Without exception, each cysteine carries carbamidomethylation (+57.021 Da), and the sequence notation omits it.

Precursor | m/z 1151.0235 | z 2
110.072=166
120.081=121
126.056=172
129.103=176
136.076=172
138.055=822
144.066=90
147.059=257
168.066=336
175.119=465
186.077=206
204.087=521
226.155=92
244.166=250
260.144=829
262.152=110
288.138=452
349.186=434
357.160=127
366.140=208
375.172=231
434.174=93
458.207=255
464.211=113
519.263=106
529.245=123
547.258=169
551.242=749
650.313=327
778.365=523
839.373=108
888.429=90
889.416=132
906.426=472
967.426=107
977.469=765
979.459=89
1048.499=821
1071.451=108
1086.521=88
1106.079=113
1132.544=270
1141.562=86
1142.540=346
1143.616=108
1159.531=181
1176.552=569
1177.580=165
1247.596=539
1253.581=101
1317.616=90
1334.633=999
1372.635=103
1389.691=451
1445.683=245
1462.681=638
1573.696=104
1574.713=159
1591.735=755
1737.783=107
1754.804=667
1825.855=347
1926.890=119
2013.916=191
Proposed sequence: [+43.0058]-MLSTAYEQSAQAAQQVSDSSR (0.60)
Matched peaks:
110.072=166 none
120.081=121 none
126.056=172 none
129.103=176 none
136.076=172 Y immonium
138.055=822 none
144.066=90 none
147.059=257 a1
168.066=336 none
175.119=465 y1
186.077=206 none
204.087=521 none
226.155=92 none
244.166=250 none
260.144=829 a2
262.152=110 y2
288.138=452 b2
349.186=434 y3
357.160=127 b3-18
366.140=208 none
375.172=231 b3
434.174=93 none
458.207=255 b4-18
464.211=113 y4
519.263=106 a5
529.245=123 b5-18
547.258=169 b5
551.242=749 y5
650.313=327 y6
778.365=523 y7
839.373=108 b7
888.429=90 y8-18
889.416=132 y8-17
906.426=472 y8
967.426=107 b8
977.469=765 y9
979.459=89 none
1048.499=821 y10
1071.451=108 none
1086.521=88 none
1106.079=113 none
1132.544=270 none
1141.562=86 none
1142.540=346 none
1143.616=108 none
1159.531=181 y11-17
1176.552=569 y11
1177.580=165 none
1247.596=539 y12
1253.581=101 none
1317.616=90 y13-17
1334.633=999 y13
1372.635=103 none
1389.691=451 none
1445.683=245 y14-17
1462.681=638 y14
1573.696=104 y15-18
1574.713=159 y15-17
1591.735=755 y15
1737.783=107 y16-17
1754.804=667 y16
1825.855=347 y17
1926.890=119 y18
2013.916=191 y19

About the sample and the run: The sample was taken from Homo sapiens. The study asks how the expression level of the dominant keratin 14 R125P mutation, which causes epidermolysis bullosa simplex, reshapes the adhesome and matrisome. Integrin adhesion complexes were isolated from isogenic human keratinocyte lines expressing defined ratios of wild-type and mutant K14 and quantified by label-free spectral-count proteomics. Conditions of this sample: material: integrin adhesion complexes from keratinocytes; time: 72 h culture; extract: DTBP-crosslinked integrin adhesion complex isolation, in-gel trypsin digestion. Protein digestion was performed with trypsin. The measurements were made on Q Exactive HF.